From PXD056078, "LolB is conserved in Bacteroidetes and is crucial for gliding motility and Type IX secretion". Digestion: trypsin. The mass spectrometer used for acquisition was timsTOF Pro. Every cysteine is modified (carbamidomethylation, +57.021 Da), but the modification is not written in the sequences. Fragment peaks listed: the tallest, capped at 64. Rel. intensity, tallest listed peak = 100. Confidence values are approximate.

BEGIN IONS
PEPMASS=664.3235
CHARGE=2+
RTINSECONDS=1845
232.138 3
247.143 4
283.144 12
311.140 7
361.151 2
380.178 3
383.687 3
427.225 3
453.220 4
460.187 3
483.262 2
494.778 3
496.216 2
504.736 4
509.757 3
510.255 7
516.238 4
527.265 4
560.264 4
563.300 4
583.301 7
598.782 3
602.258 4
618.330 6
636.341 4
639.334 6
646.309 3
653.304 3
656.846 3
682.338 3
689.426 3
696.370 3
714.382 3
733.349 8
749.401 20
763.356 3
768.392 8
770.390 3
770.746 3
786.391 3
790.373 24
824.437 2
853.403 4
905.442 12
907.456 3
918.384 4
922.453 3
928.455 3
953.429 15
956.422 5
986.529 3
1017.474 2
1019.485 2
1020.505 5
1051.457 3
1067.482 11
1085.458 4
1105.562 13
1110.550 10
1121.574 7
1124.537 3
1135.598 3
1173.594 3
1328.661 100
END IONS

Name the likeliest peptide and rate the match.
* LFNYGDSELNR	99%

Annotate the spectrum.
y10-H2O 2+ 598.78
y5 618.33
y6 733.35
y7 790.37
y8 953.43
y9 1067.48